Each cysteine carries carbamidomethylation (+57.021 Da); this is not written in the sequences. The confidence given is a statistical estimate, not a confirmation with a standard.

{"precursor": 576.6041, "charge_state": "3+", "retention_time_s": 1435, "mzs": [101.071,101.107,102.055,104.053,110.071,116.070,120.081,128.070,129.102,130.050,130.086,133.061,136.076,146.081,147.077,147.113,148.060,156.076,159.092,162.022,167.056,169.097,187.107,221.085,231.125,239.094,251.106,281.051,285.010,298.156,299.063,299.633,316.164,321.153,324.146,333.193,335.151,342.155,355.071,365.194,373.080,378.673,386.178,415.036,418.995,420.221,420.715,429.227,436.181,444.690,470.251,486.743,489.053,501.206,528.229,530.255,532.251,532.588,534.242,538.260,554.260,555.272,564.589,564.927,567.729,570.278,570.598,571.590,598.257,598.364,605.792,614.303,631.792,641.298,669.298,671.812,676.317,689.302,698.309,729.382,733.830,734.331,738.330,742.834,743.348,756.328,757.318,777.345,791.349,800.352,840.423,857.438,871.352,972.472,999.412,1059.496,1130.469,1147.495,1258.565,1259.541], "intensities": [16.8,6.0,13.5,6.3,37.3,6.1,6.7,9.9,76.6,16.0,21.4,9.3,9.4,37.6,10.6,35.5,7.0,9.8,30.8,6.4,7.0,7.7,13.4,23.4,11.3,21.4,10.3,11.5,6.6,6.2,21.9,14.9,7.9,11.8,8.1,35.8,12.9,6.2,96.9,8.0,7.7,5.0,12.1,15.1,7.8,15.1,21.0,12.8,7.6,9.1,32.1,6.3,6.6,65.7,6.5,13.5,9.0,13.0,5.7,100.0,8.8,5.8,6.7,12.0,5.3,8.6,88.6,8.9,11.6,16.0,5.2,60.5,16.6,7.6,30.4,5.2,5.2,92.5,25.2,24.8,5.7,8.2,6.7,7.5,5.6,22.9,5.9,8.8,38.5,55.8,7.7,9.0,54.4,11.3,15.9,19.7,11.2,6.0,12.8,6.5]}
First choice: DNRDPASDQMKHWK
Probability: 99%
Calculated monoisotopic mass: 1726.7846 Da
Mass error: +3.4 ppm
Cleavages seen: 12 of 13
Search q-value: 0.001
Measured neutral mass: 1726.790 Da
Residues whose order the peaks leave open: N2-R3
Peak labels: 147.11 -> y1, 333.19 -> y2, 470.25 -> y3, 729.38 -> y5, 365.19 -> y5^2, 857.44 -> y6, 429.23 -> y6^2, 972.47 -> y7, 486.74 -> y7^2, 1059.50 -> y8, 530.26 -> y8^2, 614.30 -> y10^2, 671.81 -> y11^2, 538.26 -> y13^3, 386.18 -> b3, 501.21 -> b4, 251.11 -> b4^2, 598.26 -> b5, 299.63 -> b5^2, 669.30 -> b6, 335.15 -> b6^2, 756.33 -> b7, 378.67 -> b7^2, 871.35 -> b8, 436.18 -> b8^2, 999.41 -> b9, 1130.47 -> b10, 1258.57 -> b11, 698.31 -> b12^2, 791.35 -> b13^2, 129.10 -> y1-18, 130.09 -> y1-17, 316.16 -> y2-17, 840.42 -> y6-17, 420.72 -> y6-17^2, 605.79 -> y10-17^2, 689.30 -> b12-18^2, 641.30 -> a6, 570.60 -> prec-18^3, 169.10 -> int. PA, 324.15 -> int. HW, 101.07 -> Q immonium, 101.11 -> K immonium, 104.05 -> M immonium, 110.07 -> H immonium, 159.09 -> W immonium

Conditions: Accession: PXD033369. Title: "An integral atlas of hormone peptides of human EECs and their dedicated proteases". Sample organism: Homo sapiens. The peptides were not produced by a protease digestion step. The experiment used Orbitrap Exploris 480 as its mass spectrometer.